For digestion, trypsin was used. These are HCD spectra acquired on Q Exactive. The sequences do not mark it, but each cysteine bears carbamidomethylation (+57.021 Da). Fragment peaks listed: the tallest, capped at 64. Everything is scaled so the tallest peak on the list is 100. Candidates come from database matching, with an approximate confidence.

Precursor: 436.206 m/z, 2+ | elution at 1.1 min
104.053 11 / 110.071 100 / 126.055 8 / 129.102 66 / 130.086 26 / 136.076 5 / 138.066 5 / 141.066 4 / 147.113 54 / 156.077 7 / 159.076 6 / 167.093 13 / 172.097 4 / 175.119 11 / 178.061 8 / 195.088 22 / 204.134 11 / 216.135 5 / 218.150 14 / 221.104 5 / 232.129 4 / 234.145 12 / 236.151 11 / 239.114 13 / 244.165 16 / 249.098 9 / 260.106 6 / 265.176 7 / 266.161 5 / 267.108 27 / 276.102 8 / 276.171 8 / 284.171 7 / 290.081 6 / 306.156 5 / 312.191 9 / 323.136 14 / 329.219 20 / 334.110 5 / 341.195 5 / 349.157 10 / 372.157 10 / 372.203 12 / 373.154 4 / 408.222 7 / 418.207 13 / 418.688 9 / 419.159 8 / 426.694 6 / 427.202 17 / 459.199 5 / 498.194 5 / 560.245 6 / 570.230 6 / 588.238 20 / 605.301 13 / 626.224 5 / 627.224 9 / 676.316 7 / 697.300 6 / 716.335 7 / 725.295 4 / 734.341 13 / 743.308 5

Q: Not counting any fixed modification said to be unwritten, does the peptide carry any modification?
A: No, none to report.

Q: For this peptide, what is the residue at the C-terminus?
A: K (lysine).

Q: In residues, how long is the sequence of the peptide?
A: 7 residues in total.

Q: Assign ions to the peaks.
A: y1+ = 147.11, y2+ = 284.17, y3+ = 341.20, y5+ = 605.30, y6+ = 734.34, b2+ = 267.11, b5+ = 588.24, b6+ = 725.30, y1-H2O+ = 129.10, y1-NH3+ = 130.09, y2-H2O+ = 266.16, y6-H2O+ = 716.34, b2-H2O+ = 249.10, b5-H2O+ = 570.23, a2+ = 239.11, a5+ = 560.25, a6+ = 697.30, parent-H2O++ = 427.20, internal-GH-CO = 167.09, internal-GH = 195.09, internal-TYGH = 459.20, Imm-H = 110.07, Imm-Y = 136.08

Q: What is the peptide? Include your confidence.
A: HETYGHK (confidence 99%)

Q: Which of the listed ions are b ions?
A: b2, b5 and b6.

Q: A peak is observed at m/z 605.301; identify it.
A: m/z 605.301 is y5+: the last 5 residues (TYGHK), charge 1+.

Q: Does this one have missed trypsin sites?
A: Missed cleavages: none.

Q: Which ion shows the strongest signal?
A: That's Imm-H at m/z 110.071, in other words the immonium ion of histidine.